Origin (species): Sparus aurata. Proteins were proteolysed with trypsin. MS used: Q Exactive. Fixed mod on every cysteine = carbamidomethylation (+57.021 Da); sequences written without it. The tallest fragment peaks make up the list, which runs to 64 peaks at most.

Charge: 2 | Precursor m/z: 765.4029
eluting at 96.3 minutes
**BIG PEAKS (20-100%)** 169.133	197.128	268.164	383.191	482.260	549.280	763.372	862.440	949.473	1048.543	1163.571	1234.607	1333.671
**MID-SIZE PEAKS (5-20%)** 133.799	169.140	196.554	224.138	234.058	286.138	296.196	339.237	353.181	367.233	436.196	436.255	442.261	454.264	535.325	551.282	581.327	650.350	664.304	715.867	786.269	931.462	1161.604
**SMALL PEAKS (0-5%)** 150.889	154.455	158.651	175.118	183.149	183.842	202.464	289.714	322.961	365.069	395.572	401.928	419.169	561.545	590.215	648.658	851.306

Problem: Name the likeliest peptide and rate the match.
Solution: VPVADVSVVDLTCR, secure, 99%

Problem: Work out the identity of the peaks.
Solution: a2 at 169.133 | y1 at 175.118 | b2 at 197.128 | PVA internal at 268.164 | VAD internal at 286.138 | b3 at 296.196 | a4 at 339.237 | b4 at 367.233 | PVAD internal at 383.191 | y3-NH3 at 419.169 | y3 at 436.196 | a5 at 454.264 | b5 at 482.260 | y4 at 549.280 | b6 at 581.327 | b7-H2O at 650.350 | y5 at 664.304 | y13++ at 715.867 | y6 at 763.372 | y7 at 862.440 | y8-H2O at 931.462 | y8 at 949.473 | y9 at 1048.543 | y10 at 1163.571 | y11 at 1234.607 | y12 at 1333.671

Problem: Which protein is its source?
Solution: Glyceraldehyde-3-phosphate dehydrogenase (GAPDHS, A0A671WFH9), residues 235 to 248.

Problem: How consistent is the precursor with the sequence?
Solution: A theoretical m/z of 765.4032 puts the error at -0.4 ppm.

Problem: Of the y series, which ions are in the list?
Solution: y1, y3, y4, y5, y6, y7, y8, y9, y10, y11, y12 and y13.

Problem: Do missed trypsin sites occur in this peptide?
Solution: Missed cleavages: none.